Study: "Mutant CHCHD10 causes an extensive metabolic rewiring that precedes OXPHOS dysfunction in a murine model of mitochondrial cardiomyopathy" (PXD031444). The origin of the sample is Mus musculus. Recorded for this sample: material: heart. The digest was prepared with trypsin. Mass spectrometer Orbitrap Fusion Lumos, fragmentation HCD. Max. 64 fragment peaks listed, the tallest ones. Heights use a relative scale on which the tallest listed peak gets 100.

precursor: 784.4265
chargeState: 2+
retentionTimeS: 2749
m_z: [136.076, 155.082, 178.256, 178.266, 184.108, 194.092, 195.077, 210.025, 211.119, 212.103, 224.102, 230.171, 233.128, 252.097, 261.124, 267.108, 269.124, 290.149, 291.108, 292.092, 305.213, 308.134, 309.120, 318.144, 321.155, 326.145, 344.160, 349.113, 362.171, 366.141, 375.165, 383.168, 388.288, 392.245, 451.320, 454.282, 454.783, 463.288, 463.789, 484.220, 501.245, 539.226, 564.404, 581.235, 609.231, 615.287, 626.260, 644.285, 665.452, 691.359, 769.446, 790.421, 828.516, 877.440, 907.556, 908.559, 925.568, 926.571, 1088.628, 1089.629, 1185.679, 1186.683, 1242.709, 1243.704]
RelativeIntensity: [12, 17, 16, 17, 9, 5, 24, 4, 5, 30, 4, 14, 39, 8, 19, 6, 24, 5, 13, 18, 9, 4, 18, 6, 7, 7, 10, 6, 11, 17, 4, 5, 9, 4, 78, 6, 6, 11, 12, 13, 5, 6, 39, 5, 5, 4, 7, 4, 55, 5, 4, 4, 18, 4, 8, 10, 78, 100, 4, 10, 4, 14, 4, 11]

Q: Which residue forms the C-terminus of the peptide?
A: Lysine (K)

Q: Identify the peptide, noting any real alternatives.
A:
#1 NPNGPYPYTLK(tmtpro) | 0.99

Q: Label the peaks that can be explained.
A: {"925.568": "y5", "451.320": "y1", "665.452": "y3", "233.128": "int. PY-CO", "564.404": "y2", "212.103": "b2", "195.077": "b2-NH3", "269.124": "int. PNG", "261.124": "int. PY", "309.120": "b3-NH3", "828.516": "y4", "155.082": "int. GP", "366.141": "b4-NH3", "136.076": "immonium Y", "463.789": "y5++ M+1", "362.171": "int. PYT", "463.288": "y5++", "344.160": "int. PYT-H2O", "184.108": "a2", "305.213": "tag ion", "907.556": "y5-H2O", "626.260": "b6-NH3", "326.145": "b3", "318.144": "int. GPY", "454.783": "y5-H2O++ M+1", "454.282": "y5-H2O++", "383.168": "b4", "194.092": "b2-H2O", "1088.628": "y6", "308.134": "b3-H2O", "1185.679": "y7", "1242.709": "y8"}

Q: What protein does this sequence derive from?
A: Heterogeneous nuclear ribonucleoprotein L (Hnrnpl, Q8R081), residues 566 to 576.